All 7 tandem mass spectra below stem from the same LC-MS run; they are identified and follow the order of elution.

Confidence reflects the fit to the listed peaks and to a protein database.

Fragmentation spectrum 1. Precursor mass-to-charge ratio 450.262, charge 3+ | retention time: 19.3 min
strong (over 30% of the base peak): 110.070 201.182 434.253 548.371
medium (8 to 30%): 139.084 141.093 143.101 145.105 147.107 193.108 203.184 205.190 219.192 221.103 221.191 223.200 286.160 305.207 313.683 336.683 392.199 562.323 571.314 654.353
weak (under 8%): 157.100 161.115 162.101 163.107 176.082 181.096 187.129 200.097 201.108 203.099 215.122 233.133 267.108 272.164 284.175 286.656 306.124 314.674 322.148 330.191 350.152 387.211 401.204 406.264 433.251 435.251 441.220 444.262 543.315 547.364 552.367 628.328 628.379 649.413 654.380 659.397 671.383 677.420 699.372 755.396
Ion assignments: 543.315 -> y5, 272.164 -> y5^2, 336.683 -> y6^2 +E, 387.211 -> y7^2 +T, 406.264 -> b1 +(itraq8)-T, 677.420 -> b4 +AVT, 654.353 -> y6-18, 755.396 -> y7-18, 659.397 -> b4-18, 548.371 -> a3, 649.413 -> a4, 444.262 -> precursor-18^3, 401.204 -> int. AVTE
Proposed peptide: (itraq8)-TAVTELPSAR
ID confidence: highly likely
Other contenders: none close
Cleavages seen: 4 of 9; Protein match: Zinc finger MYM-type protein 6 (ZMYM6, O95789); Residues: 612-621; Protein's organism: Homo sapiens; Residues the ladder does not order: A2-V3, L6-R10

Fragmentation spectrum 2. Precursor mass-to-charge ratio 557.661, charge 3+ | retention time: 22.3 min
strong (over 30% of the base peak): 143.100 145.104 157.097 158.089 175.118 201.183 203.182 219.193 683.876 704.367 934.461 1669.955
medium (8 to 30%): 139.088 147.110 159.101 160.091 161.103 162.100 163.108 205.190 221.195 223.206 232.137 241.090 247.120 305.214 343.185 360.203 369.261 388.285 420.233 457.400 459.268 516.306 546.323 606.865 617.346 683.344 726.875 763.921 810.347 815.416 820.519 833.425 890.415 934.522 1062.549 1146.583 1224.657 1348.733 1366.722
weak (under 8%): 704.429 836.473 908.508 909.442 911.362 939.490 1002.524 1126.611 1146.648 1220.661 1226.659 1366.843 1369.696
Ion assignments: 175.118 -> y1 +R, 232.137 -> y2 +G, 360.203 -> y3 +Q, 459.268 -> y4 +V, 617.346 -> y6 +AS, 704.367 -> y7 +S, 833.425 -> y8 +E, 934.461 -> y9 +T, 369.261 -> b1^2 +(itraq8)-K(itraq8), 606.865 -> b6^2, 158.089 -> y1-17, 815.416 -> y8-18, 305.214 -> whole tag
Proposed peptide: (itraq8)-K(itraq8)TESASVQGR
ID confidence: almost certain
Other contenders: none close
Cleavages seen: 8 of 9; Protein match: Ribosome-binding protein 1 (RRBP1, Q9P2E9); Residues: 599-608; Protein's organism: Homo sapiens; Residues the ladder does not order: A5-S6

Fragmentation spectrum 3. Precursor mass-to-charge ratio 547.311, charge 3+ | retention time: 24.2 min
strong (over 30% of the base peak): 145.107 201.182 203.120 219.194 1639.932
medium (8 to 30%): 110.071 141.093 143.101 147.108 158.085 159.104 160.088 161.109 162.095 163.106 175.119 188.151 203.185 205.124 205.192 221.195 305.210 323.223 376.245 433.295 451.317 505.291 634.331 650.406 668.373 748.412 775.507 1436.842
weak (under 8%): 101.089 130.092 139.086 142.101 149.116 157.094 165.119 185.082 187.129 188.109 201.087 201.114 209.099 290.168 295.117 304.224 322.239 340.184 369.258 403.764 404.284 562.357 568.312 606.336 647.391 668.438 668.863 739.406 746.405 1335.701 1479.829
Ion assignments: 175.119 -> y1 +R, 403.764 -> y4^2 +AQK(itraq8), 568.312 -> y7^2 +EAE, 376.245 -> b1 +(itraq8)-A, 505.291 -> b2 +E, 634.331 -> b3 +E, 606.336 -> a3, 305.210 -> whole tag
Proposed peptide: (itraq8)-AEEAEAQK(itraq8)R
ID confidence: highly likely
Other contenders: none close
Cleavages seen: 5 of 8; Protein match: Plectin (PLEC, Q15149); Residues: 1619-1627; Protein's organism: Homo sapiens; Residues the ladder does not order: A4-E5, A6-K8

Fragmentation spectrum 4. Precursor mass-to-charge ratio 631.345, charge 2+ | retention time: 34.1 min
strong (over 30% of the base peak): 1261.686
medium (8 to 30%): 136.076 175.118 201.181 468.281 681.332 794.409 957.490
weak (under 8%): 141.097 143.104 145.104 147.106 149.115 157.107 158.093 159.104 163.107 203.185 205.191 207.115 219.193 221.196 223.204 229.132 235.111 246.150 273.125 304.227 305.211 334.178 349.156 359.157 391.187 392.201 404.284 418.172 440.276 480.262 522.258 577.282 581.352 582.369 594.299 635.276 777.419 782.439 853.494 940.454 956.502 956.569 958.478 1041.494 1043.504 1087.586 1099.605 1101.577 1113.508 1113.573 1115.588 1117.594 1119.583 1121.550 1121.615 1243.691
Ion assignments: 175.118 -> y1 +R, 480.262 -> y4 +AYA, 594.299 -> y5 +N, 681.332 -> y6 +S, 794.409 -> y7 +L, 468.281 -> b1 +(itraq8)-Y, 581.352 -> b2 +L, 782.439 -> b4 +SN, 1087.586 -> b7 +AYA, 157.107 -> y1-18, 158.093 -> y1-17, 229.132 -> y2-17, 392.201 -> y3-17, 577.282 -> y5-17, 440.276 -> a1, 1261.686 -> precursor, 136.076 -> Y immonium, 305.211 -> whole tag
Proposed peptide: (itraq8)-YLSNAYAR
ID confidence: almost certain
Other contenders: none close
Cleavages seen: 5 of 7; Protein match: Chloride intracellular channel protein 1 (CLIC1, O00299); Residues: 209-216; Protein's organism: Homo sapiens; Residues the ladder does not order: A5-A7

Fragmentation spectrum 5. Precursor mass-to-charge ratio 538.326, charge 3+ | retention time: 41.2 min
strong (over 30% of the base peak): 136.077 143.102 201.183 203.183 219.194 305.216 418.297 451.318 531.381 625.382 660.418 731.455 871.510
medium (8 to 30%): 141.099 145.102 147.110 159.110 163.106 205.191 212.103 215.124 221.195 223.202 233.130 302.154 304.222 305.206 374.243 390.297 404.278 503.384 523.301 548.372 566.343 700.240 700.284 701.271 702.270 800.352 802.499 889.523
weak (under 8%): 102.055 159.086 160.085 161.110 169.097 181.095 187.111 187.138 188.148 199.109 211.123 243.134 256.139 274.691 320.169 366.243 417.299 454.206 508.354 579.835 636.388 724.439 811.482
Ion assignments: 451.318 -> y1 +K(itraq8), 625.382 -> y3 +SS, 811.482 -> y5 +SV, 418.297 -> b1 +(itraq8)-L, 531.381 -> b2 +L, 660.418 -> b3 +E, 731.455 -> b4 +A, 802.499 -> b5 +A, 889.523 -> b6 +S, 871.510 -> b6-18, 390.297 -> a1, 503.384 -> a2, 102.055 -> E immonium
Proposed peptide: (itraq8)-LLEAASVSSK(itraq8)
ID confidence: almost certain
Other contenders: none close
Cleavages seen: 8 of 9; Protein match: Desmoplakin (DSP, P15924); Residues: 2802-2811; Protein's organism: Homo sapiens; Residues the ladder does not order: none

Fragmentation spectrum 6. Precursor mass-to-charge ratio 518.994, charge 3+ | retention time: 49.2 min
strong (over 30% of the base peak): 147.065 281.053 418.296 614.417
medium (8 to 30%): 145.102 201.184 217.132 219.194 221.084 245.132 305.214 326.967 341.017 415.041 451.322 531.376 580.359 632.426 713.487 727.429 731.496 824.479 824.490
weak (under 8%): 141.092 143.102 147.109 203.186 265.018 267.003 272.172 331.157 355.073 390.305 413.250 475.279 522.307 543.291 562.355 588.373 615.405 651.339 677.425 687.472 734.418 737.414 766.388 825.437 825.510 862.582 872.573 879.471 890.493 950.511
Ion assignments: 451.322 -> y1 +K(itraq8), 580.359 -> y2 +E, 727.429 -> y3 +F, 824.479 -> y4 +P, 418.296 -> b1 +(itraq8)-L, 531.376 -> b2 +L, 632.426 -> b3 +T, 731.496 -> b4 +V, 562.355 -> y2-18, 614.417 -> b3-18, 713.487 -> b4-18, 390.305 -> a1, 305.214 -> whole tag
Proposed peptide: (itraq8)-LLTVPFEK(itraq8)
ID confidence: almost certain
Other contenders: none close
Cleavages seen: 7 of 7; Protein match: 6-phosphogluconolactonase (PGLS, O95336); Residues: 247-254; Protein's organism: Homo sapiens; Residues the ladder does not order: none

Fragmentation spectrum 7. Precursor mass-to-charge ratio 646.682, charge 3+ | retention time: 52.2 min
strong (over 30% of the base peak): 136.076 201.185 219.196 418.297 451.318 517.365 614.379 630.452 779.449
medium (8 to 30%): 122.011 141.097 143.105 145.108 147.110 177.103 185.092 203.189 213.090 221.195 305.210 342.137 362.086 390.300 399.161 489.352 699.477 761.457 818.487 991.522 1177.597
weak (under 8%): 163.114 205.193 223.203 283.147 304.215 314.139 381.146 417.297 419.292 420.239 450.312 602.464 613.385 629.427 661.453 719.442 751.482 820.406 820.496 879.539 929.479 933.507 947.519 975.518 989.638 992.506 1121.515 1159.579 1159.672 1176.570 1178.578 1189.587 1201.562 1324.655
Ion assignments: 451.318 -> y1 +K(itraq8), 614.379 -> y2 +Y, 761.457 -> y3 +F, 818.487 -> y4 +G, 947.519 -> y5 +E, 1159.579 -> y7 +PD, 418.297 -> b1 +(itraq8)-L, 517.365 -> b2 +V, 630.452 -> b3 +I, 779.449 -> b4 +C(mmts), 991.522 -> b6 +PD, 1177.597 -> b8 +EG, 1324.655 -> b9 +F, 390.300 -> a1, 602.464 -> a3, 362.086 -> int. C(mmts)PD, 136.076 -> Y immonium
Proposed peptide: (itraq8)-LVIC(mmts)PDEGFYK(itraq8)
ID confidence: almost certain
Other contenders: none close
Cleavages seen: 9 of 10; Protein match: NEDD8-conjugating enzyme Ubc12 (UBE2M, P61081); Residues: 62-72; Protein's organism: Homo sapiens; Residues the ladder does not order: P5-D6

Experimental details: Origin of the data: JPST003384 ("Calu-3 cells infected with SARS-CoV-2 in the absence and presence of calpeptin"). Sample from Homo sapiens. Conditions of this sample: strain: Calu-3; material: cells. Digested with trypsin. Recorded on TripleTOF 5600.